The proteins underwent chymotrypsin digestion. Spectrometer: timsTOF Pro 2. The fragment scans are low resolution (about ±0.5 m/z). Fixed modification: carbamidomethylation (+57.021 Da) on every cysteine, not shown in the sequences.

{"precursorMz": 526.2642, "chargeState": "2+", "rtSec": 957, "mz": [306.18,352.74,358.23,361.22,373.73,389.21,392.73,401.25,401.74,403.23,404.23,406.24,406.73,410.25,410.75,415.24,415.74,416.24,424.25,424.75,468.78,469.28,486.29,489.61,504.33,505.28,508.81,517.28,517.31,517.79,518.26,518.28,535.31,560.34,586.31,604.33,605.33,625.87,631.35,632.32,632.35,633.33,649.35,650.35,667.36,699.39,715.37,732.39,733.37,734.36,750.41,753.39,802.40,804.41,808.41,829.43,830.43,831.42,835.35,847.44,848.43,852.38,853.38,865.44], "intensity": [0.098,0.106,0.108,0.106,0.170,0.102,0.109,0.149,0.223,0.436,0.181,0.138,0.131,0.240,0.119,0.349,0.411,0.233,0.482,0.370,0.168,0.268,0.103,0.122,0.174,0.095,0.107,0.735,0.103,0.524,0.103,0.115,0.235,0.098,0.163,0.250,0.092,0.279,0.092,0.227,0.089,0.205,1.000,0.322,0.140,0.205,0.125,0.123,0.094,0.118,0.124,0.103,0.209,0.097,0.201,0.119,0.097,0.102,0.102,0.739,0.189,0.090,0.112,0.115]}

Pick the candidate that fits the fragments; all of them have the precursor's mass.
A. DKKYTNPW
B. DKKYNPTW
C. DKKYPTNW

Answer: B
Matched b and y ions: 9 for A, 11 for B and 9 for C.

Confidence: high
Peak assignments: 306.18 -> y2, 403.23 -> y3, 808.41 -> y6, 535.31 -> b4, 649.35 -> b5, 847.44 -> b7, 424.25 -> b7++, 631.35 -> b5-H2O, 632.32 -> b5-NH3, 829.43 -> b7-H2O, 650.35 -> b5 13C, 848.43 -> b7 13C